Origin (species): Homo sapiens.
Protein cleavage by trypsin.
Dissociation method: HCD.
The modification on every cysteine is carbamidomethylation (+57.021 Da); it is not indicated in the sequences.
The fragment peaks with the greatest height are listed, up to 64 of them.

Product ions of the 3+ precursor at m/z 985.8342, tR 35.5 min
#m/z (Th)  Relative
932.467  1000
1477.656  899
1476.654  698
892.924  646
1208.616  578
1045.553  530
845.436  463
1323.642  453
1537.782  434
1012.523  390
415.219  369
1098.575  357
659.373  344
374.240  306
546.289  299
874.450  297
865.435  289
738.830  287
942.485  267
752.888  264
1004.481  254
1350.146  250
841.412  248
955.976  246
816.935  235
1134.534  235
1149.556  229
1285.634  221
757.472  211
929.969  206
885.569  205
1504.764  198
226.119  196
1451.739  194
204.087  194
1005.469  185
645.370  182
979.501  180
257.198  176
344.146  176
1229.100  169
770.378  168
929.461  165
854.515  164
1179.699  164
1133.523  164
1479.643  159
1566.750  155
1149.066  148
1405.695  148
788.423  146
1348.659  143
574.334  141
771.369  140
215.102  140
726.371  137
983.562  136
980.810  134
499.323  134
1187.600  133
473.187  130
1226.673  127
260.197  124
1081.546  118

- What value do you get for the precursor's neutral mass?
  Mass (neutral) 2954.481 Da, computed as (m/z − 1.00728) × 3.

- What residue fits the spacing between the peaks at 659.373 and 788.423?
  Gap 129.050: glutamate (E), residue mass 129.043.

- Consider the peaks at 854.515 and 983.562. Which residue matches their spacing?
  Taking the difference yields 129.047, in agreement with glutamate (E), residue mass 129.043.

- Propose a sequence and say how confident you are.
  * KKELNQLEDKYDKDYLSGELGDNLK	high

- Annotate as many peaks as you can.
  260.20 y2 | 374.24 y3 | 546.29 y5 | 659.37 y6 | 788.42 y7 | 845.44 y8 | 932.47 y9 | 1045.55 y10 | 1208.62 y11 | 1323.64 y12 | 1451.74 y13 | 726.37 y13++ | 1566.75 y14 | 929.46 y16++ | 1229.10 y21++ | 1285.63 y22++ | 1350.15 y23++ | 257.20 b2 | 499.32 b4 | 854.52 b7 | 983.56 b8 | 1098.58 b9 | 1226.67 b10 | 1504.76 b12 | 752.89 b12++ | 816.94 b13++ | 874.45 b14++ | 955.98 b15++ | 1012.52 b16++ | 1149.07 b19++ | 1348.66 b23++ | 1405.70 y24-NH3++ | 1081.55 b9-NH3 | 929.97 y16++ M+1

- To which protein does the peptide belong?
  Fibrillin-1 (FBN1, P35555), residues 2839 to 2863.

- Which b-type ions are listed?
  b2, b4, b7, b8, b9, b10, b12, b13, b14, b15, b16, b19 and b23.

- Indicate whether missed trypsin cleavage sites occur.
  The number of missed sites is 4: after K1, K2, K10 and K13.

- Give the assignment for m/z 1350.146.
  The signal at m/z 1350.146 is annotated y23++: the last 23 residues (ELNQLEDKYDKDYLSGELGDNLK), charge 2+.